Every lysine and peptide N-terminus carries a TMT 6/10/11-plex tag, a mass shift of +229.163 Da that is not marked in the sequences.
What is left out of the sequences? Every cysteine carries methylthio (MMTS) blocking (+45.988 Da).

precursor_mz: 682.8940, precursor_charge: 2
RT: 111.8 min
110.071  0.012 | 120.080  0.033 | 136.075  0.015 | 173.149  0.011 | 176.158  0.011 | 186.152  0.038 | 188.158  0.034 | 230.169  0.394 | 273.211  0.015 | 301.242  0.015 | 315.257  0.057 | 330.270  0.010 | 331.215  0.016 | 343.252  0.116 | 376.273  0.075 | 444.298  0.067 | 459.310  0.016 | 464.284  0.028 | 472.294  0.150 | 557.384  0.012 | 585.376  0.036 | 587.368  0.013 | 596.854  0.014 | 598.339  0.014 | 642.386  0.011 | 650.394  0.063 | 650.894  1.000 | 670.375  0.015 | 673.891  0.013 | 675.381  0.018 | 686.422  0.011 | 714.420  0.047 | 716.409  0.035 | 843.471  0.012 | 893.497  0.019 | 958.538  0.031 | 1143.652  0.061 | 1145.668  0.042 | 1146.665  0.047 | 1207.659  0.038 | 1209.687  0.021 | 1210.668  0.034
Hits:
1) LEIEQM[+15.9949]K, probability 98%
Modified residues: oxidation on M6
Molecular formula: C54[13C]8H107N11[15N]2O18S
Mass error: -3.8 ppm
Explained intensity: 77%
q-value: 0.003
Precursor neutral mass: 1363.773 Da
Order not fixed by the main ion series: Q5-M6
Interpreted peaks:
  230.169 tag ion
  315.257 a1
  343.252 b1
  376.273 y1
  444.298 a2
  459.310 y2-CH4SO
  472.294 b2
  557.384 a3
  585.376 b3
  587.368 y3-CH4SO
  650.894 p-CH4SO²⁺
  673.891 p-H2O²⁺
  686.422 a4
  714.420 b4
  716.409 y4-CH4SO
  893.497 y5
  958.538 y6-CH4SO

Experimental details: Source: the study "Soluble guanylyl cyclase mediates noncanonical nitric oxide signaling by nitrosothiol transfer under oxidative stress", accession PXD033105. The study's record names Mus musculus and Rattus norvegicus. The proteins were cleaved with trypsin. Spectra from Q Exactive HF.